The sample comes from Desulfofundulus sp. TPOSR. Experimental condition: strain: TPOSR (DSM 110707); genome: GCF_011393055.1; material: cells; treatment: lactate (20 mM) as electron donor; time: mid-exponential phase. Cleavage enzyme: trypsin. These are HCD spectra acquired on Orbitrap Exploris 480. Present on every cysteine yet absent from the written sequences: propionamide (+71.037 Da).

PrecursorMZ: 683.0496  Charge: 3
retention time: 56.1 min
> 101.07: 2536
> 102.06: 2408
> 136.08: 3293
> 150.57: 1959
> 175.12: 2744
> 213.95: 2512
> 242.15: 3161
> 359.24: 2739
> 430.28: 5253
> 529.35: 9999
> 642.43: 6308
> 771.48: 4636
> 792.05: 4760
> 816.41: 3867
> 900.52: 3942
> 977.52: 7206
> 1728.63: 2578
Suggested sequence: EAQLHVALDVAEEIVAALR 90%
Formula: C90H151N25O29
Matched intensity: 73%
Bond coverage: 8 of 18
Residues whose order the peaks leave open: E1-D9, V10-A11, A17-L18
Matched peaks: 529.35 is y5; 977.52 is b9; 642.43 is y6; 430.28 is y4; 771.48 is y7; 900.52 is y8; 242.15 is internal QL; 175.12 is y1; 359.24 is y3; 101.07 is immonium Q; 102.06 is a1